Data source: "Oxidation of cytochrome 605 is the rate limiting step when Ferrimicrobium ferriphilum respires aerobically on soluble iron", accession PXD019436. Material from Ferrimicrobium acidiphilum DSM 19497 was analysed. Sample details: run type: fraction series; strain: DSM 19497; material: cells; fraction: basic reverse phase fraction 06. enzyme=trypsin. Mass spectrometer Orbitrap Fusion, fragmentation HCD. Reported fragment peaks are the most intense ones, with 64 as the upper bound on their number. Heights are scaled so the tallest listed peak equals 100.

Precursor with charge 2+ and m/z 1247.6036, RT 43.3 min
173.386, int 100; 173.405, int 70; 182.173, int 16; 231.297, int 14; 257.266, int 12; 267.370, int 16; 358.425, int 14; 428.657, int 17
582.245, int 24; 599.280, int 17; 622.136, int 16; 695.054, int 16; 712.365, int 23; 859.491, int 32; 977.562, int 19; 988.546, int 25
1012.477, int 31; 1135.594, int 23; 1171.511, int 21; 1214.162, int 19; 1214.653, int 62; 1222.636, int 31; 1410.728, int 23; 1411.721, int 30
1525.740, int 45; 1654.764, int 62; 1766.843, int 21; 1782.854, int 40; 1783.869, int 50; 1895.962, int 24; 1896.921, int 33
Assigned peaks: y8 at 859.49; y9 +E at 988.55; y10 +F at 1135.59; y11 +S at 1222.64; y13 +ST at 1410.73; y14 +D at 1525.74; y15 +E at 1654.76; y16 +Q at 1782.85; b6 at 599.28; b7 +L at 712.37; b11 at 1171.51; b6-NH3 at 582.25; y13 isotope at 1411.72; y16 isotope at 1783.87
Proposed peptide: GNVAQELQEDSTSFEADTAQILK
Reliability: 0.90
Other contenders: none in contention
Molecular formula: C105H168N28O42; Calculated monoisotopic mass: 2493.1871 Da; Explained intensity: 47%; Bonds covered: 10 of 22; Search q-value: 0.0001; From protein: assimilatory sulfite reductase (ferredoxin) (cysI, A0A0D8FR12); Protein positions: 57-79; Stretches of unproven order: G1-E6, A16-K23